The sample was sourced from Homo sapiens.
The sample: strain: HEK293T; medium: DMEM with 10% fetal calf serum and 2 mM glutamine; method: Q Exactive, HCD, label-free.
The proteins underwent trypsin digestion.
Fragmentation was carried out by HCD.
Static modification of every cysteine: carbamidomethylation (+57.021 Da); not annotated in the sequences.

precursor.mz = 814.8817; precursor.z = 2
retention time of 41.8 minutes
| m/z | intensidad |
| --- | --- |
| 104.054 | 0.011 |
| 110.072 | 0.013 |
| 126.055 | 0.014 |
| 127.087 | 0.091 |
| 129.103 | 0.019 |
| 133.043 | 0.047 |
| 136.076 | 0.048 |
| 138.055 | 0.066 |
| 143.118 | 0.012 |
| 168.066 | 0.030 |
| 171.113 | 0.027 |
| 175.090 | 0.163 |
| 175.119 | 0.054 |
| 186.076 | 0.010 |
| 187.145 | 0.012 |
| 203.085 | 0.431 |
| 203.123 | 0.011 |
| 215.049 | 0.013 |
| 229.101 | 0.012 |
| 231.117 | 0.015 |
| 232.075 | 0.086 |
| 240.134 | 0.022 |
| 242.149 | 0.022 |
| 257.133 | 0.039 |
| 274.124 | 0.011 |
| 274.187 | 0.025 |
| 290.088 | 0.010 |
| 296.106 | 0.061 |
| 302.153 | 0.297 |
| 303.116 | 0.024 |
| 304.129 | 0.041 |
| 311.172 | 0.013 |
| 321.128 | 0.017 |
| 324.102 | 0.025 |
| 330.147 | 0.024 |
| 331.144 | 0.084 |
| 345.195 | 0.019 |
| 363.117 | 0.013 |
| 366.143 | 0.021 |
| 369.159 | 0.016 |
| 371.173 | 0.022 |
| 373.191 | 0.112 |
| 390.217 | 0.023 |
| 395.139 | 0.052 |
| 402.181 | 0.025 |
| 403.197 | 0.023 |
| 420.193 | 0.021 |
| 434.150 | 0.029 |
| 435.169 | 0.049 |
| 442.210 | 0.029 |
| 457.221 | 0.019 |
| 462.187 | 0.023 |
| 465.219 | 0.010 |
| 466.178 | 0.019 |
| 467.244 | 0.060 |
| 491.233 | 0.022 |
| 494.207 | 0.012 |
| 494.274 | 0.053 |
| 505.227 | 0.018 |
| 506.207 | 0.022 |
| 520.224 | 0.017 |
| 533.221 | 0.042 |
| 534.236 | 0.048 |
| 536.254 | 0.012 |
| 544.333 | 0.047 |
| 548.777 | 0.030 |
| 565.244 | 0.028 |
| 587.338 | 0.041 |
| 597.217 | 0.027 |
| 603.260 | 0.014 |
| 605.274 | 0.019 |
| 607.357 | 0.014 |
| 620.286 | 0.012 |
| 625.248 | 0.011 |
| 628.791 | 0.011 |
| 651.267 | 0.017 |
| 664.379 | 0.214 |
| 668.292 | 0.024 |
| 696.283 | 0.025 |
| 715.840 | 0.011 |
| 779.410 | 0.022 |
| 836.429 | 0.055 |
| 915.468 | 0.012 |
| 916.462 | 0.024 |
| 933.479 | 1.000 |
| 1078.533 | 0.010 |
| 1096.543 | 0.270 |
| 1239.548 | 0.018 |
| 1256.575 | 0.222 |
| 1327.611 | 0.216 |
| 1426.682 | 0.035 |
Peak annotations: {"104.054": "imm M", "133.043": "imm C(cam)", "136.076": "imm Y", "143.118": "int VA-CO", "171.113": "int VA", "175.090": "a2", "175.119": "y1", "203.085": "b2", "203.123": "int MV-CO", "231.117": "int MV", "232.075": "int AC", "274.187": "y2", "296.106": "int CY-CO", "302.153": "b3", "324.102": "int CY", "331.144": "int VAC", "345.195": "a4", "373.191": "b4", "395.139": "int ACY", "462.187": "int MVAC", "467.244": "y9++", "494.207": "int VACY", "494.274": "y4", "505.227": "a5", "533.221": "b5", "548.777": "y10++", "607.357": "y5", "628.791": "y11++", "664.379": "y6", "668.292": "a6", "696.283": "b6", "779.410": "y7", "836.429": "y8", "916.462": "y9-NH3", "933.479": "y9", "1096.543": "y10", "1239.548": "y11-NH3", "1256.575": "y11", "1327.611": "y12", "1426.682": "y13"}
Best candidate: AMVACYPGN(deam)GLGYVR (0.99)
Modifications: deamidation on N9; Calculated mass: 1627.7487 Da; Protein's organism: Homo sapiens; Neutral mass: 1627.749 Da